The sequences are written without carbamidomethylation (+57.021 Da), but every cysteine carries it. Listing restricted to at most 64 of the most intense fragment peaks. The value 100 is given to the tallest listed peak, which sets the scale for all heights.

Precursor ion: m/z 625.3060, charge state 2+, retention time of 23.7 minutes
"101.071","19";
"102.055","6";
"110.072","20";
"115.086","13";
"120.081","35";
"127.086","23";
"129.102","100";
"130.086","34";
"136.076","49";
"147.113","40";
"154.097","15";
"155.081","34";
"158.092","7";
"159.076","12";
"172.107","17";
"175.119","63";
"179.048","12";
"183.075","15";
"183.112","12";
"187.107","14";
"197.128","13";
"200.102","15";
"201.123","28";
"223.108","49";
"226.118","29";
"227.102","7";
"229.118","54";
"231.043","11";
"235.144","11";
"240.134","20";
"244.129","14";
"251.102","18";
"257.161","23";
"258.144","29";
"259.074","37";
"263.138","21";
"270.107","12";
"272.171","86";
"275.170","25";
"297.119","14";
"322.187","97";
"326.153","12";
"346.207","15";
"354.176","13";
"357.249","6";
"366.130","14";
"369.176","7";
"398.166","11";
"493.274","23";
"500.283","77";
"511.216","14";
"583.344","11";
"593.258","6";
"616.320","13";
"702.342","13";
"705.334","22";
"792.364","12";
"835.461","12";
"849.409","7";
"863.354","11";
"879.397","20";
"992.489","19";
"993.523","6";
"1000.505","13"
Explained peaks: 147.113 y1 +K, 275.170 y2 +Q, 500.283 y4 +PQ, 702.342 y6 +SD, 849.409 y7 +F, 229.118 b2 +ID, 129.102 y1-H2O, 130.086 y1-NH3, 257.161 y2-H2O, 258.144 y2-NH3, 201.123 a2, 354.176 PQQ internal, 101.071 immonium Q, 120.081 immonium F
Peptide call: IDATFSDPQQK [0.99]
Formula: C54H84N14O20
Monoisotopic mass: 1248.5986 Da
Intensity explained: 33%
Cleavages seen: 6 of 10
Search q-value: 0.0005
Protein's organism: Phaeodactylum tricornutum
Neutral mass: 1248.597 Da
Order taken from the database: I1-D2, A3-T4, S6-D7, P8-Q9

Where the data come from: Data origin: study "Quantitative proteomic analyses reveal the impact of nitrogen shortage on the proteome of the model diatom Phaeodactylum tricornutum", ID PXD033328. This one is from Phaeodactylum tricornutum. The sample: strain: Pt1 CCMP2561; material: cells; time: 7 days. Peptides were produced with trypsin as the protease. The instrument in this experiment was Q Exactive HF; ions were fragmented by HCD.